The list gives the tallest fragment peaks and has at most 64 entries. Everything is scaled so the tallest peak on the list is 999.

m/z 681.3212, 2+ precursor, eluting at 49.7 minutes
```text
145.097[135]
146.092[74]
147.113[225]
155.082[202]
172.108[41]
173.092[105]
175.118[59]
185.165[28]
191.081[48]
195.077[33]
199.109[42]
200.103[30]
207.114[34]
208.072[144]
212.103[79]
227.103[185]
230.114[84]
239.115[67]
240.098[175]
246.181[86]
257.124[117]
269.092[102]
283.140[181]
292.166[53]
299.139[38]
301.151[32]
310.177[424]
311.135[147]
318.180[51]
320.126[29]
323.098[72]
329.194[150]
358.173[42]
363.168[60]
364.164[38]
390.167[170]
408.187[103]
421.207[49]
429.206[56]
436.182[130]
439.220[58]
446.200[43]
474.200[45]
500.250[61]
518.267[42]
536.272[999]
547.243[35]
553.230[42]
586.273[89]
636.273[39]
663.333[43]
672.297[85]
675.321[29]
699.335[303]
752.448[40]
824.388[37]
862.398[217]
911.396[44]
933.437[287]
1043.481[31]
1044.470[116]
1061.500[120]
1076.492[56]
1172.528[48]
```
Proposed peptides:
1. ATQQAYYPEYK (prob. 99%)
Modifications: none | Calculated monoisotopic mass: 1360.6299 Da | Share of listed intensity explained: 69% | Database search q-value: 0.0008 | Termini: one end was not made by the enzyme | Stretches of unproven order: A1-T2
Interpreted peaks:
145.097: a2
147.113: y1
155.082: b2-H2O
172.108: QA-CO internal
173.092: b2
199.109: PE-CO internal
200.103: QA internal
212.103: TQ-H2O internal
227.103: PE internal
230.114: TQ internal
257.124: QQ internal
283.140: b3-H2O
292.166: y2-H2O
301.151: b3
310.177: y2
358.173: TQQ internal
363.168: QAY internal
390.167: YPE internal
421.207: y3-H2O
429.206: b4
439.220: y3
500.250: b5
518.267: y4-H2O
536.272: y4
553.230: YYPE internal
586.273: y9-H2O²⁺
699.335: y5
862.398: y6
933.437: y7
1043.481: y8-H2O
1044.470: y8-NH3
1061.500: y8
1172.528: y9-NH3

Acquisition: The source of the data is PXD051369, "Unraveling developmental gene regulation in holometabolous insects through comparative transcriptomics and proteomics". The sample was prepared from Bombyx mori. The sample: material: whole animal; time: egg, freshly laid (white); stage: egg. Proteins were digested with trypsin. Fragmentation was carried out by HCD, with Orbitrap Exploris 480 as the instrument.